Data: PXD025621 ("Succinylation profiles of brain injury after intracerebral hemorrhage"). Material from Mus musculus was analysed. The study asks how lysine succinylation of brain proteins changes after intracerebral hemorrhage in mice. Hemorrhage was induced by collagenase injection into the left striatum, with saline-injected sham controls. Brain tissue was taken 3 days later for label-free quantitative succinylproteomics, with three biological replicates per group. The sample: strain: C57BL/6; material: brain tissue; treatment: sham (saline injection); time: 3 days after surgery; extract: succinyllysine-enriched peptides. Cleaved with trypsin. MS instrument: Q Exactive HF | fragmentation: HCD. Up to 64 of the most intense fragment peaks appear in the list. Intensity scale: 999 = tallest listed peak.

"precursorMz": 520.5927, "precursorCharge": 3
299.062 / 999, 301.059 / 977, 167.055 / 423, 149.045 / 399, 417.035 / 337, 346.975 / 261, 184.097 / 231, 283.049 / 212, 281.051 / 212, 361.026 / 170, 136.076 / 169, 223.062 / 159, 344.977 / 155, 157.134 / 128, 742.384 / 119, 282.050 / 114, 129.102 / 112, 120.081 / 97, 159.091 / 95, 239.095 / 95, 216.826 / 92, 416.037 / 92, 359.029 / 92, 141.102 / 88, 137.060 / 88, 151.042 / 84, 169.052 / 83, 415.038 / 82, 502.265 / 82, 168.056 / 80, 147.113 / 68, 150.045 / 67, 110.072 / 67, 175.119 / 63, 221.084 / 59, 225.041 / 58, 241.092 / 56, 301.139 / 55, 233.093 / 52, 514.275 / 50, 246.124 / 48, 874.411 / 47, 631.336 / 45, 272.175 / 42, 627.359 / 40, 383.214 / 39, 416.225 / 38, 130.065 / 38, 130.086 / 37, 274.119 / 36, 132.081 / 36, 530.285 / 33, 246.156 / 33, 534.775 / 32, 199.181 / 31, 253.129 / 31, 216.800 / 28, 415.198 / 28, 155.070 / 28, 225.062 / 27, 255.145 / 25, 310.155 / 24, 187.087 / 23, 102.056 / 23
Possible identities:
  ALK(+100.02)SWNETFHAR, probability 40%
Ions assigned:
157.13	a2
120.08	imm F
159.09	imm W
110.07	imm H
175.12	y1
874.41	y7
631.34	y5
383.21	y3
530.29	y4
246.16	y2
102.06	imm E